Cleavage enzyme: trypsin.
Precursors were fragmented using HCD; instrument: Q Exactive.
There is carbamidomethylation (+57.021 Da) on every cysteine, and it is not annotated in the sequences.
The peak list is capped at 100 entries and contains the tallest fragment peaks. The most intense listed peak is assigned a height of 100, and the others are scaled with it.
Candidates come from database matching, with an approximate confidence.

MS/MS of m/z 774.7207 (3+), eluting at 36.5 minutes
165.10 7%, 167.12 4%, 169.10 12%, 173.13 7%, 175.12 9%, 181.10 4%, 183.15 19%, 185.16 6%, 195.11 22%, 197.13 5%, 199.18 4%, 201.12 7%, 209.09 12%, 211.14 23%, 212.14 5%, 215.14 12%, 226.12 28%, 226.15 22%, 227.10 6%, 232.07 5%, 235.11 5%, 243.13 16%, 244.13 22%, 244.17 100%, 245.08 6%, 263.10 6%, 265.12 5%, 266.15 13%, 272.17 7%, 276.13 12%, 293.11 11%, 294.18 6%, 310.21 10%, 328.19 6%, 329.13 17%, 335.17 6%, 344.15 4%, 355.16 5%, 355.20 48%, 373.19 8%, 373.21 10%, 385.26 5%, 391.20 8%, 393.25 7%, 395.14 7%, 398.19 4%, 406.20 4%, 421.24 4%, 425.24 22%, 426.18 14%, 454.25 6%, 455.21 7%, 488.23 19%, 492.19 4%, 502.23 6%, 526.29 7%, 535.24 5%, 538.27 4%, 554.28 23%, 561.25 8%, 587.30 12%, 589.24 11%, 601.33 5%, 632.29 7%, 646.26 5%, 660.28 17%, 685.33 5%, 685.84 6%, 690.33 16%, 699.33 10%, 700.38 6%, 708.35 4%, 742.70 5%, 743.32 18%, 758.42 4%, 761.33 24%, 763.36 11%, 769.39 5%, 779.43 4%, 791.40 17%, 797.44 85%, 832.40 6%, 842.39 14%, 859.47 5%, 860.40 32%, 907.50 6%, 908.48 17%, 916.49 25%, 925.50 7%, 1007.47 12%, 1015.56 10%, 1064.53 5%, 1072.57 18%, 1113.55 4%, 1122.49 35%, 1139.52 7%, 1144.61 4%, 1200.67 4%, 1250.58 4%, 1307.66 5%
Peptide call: PPACYATVFDKFQPLVDEPK (99%)
Elemental formula: C108H160N24O31S
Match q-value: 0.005
Identified fragments:
mz,ion
244.17,y2
797.44,y7
355.20,y3-H2O
1122.49,b10
860.40,b8
226.12,internal QP
761.33,b7
554.28,internal PLVDE
211.14,internal PL
244.13,internal DK
226.15,y2-H2O
195.11,b2
425.24,internal PLVD
183.15,internal PL-CO
488.23,y4
743.32,b7-H2O
1072.57,y9
660.28,b6
329.13,internal PAC
908.48,y8-NH3
690.33,b12-H2O++
842.39,b8-H2O
426.18,b4
266.15,b3
587.30,y5
169.10,internal PA
1007.47,b9
276.13,internal FQ
209.09,internal EP-H2O
589.24,b5
763.36,b13++
699.33,b12++
310.21,internal PLV
373.21,y3
391.20,internal FDK
373.19,internal FQP
561.25,a5
925.50,y8
395.14,internal ACY
173.13,internal TV-CO
201.12,internal TV
632.29,a6
832.40,a8
328.19,internal LVD
454.25,y8-H2O++
245.08,internal DE
227.10,internal EP
263.10,internal FD
700.38,y6
907.50,y8-H2O
1064.53,y18++
232.07,internal AC
235.11,internal YA
398.19,a4
779.43,y7-H2O
167.12,a2
344.15,internal VDE
538.27,internal FDKF
492.19,internal PACY
1250.58,b11
1200.67,y10